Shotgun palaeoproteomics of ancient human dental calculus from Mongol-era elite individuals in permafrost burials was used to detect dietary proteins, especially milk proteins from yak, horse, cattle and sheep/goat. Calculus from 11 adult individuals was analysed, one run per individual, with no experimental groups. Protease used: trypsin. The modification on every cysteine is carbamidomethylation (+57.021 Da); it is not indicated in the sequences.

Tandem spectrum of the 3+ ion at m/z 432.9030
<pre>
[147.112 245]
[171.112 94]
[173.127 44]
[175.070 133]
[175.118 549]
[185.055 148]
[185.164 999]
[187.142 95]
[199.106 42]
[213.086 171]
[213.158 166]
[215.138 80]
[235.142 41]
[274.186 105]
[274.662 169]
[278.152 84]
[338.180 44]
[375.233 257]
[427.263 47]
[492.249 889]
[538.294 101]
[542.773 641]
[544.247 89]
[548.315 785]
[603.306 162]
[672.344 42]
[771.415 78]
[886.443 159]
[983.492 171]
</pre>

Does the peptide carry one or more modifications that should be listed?
No modification to report.

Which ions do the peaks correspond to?
- y1, 147.112
- y2, 278.152
- y4, 544.247
- y5, 672.344
- y6, 771.415
- y7, 886.443
- y8, 983.492
- y8^2, 492.249
- y9^2, 542.773
- b2, 213.158
- a2, 185.164
- int. TP-CO, 171.112
- int. IT-CO, 187.142
- int. TP, 199.106
- int. PD, 213.086
- int. IT, 215.138

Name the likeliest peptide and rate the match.
1. VITPDVKEHMK (0.99)

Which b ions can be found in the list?
b2.

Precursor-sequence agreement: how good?
m/z (calc) = 432.9042; error = -2.8 ppm.

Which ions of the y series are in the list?
y1, y2, y4, y5, y6, y7, y8 and y9.